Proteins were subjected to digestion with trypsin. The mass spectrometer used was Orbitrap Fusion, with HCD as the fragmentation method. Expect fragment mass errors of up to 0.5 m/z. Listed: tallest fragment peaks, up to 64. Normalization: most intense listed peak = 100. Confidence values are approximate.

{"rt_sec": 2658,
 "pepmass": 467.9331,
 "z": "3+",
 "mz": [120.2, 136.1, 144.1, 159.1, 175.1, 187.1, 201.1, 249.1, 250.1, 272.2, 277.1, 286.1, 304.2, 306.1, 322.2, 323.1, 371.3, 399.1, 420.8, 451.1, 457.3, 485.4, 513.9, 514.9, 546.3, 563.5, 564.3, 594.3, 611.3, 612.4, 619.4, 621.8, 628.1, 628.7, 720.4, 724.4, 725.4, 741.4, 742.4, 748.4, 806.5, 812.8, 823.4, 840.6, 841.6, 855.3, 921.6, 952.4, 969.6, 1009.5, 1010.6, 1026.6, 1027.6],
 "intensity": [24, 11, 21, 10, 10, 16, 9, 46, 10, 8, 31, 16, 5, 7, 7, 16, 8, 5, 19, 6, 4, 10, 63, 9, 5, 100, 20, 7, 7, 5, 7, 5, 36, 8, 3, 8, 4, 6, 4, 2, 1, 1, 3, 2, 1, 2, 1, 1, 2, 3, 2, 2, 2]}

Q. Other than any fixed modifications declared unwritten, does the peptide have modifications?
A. No reportable modification.

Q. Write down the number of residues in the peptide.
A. Number of residues: 12.

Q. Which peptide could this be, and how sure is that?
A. FEVGEVITVRPR
Assignment confidence: very high

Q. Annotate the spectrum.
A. 175.1 [y1], 272.2 [y2], 741.4 [y6], 371.3 [y6^2], 840.6 [y7], 420.8 [y7^2], 969.6 [y8], 485.4 [y8^2], 1026.6 [y9], 513.9 [y9^2], 563.5 [y10^2], 628.1 [y11^2], 277.1 [b2], 611.3 [y5-NH3], 724.4 [y6-NH3], 322.2 [b6-H2O^2], 249.1 [a2], 725.4 [y6-NH3+i], 841.6 [y7+i], 1027.6 [y9+i]

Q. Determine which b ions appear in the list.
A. b2.

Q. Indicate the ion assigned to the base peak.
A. The ion y10^2 accounts for m/z 563.5: the last 10 residues (VGEVITVRPR), charge 2+.